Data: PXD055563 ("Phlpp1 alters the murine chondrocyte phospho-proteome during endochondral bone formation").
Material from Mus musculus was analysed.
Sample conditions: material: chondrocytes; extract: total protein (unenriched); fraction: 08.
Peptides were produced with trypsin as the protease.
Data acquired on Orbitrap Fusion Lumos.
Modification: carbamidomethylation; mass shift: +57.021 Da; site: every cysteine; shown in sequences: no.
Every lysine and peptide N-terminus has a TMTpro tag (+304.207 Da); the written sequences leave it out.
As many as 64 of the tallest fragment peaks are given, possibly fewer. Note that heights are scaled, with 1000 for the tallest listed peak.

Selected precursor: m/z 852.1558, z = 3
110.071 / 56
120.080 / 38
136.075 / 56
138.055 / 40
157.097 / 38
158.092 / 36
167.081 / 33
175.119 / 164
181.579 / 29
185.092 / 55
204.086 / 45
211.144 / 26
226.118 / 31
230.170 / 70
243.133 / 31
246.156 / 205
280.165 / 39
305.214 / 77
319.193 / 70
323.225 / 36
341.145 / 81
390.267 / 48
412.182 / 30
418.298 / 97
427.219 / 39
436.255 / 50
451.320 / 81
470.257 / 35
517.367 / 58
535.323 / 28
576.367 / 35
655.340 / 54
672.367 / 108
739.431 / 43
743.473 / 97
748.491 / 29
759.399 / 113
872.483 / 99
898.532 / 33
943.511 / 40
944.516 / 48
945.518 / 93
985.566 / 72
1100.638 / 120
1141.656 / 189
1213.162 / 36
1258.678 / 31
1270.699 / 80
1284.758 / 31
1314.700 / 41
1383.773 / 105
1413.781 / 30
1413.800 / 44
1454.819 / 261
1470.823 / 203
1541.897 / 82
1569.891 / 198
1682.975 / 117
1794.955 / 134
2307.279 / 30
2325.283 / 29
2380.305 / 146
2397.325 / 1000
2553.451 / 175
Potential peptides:
* LVSRPQDALEGVILSPSLEAR (0.99)
Chemical formula: C106[13C]7H193N29[15N]2O35 | Precursor mass error: +0.2 ppm | Explained intensity: 55% | Cleavages seen: 14 of 20 | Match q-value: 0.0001 | Protein match: ATPase family AAA domain-containing protein 3A (Atad3a, Q925I1) | Location: 306-326 | Taxon: Mus musculus | Neutral mass: 2553.446 Da | Order not fixed by the main ion series: S3-R4, P5-D7, P16-E19
What each peak is: int GV = 157.10, y1-NH3 = 158.09, int SP-H2O = 167.08, y1 = 175.12, int SP = 185.09, int PQ = 226.12, int LE = 243.13, y2 = 246.16, tag ion = 305.21, int PQD = 341.15, int PQDA = 412.18, b1 = 418.30, int PSLE = 427.22, b2 = 517.37, y6-NH3 = 655.34, y6 = 672.37, b4-NH3 = 743.47, y7 = 759.40, y8 = 872.48, b14^2 = 898.53, y9 = 985.57, b7 = 1100.64, y11 = 1141.66, y12 = 1270.70, b9 = 1284.76, y13 = 1383.77, b10 = 1413.80, y14 = 1454.82, b11 = 1470.82, a12 = 1541.90, b12 = 1569.89, b13 = 1682.98, y17 = 1794.96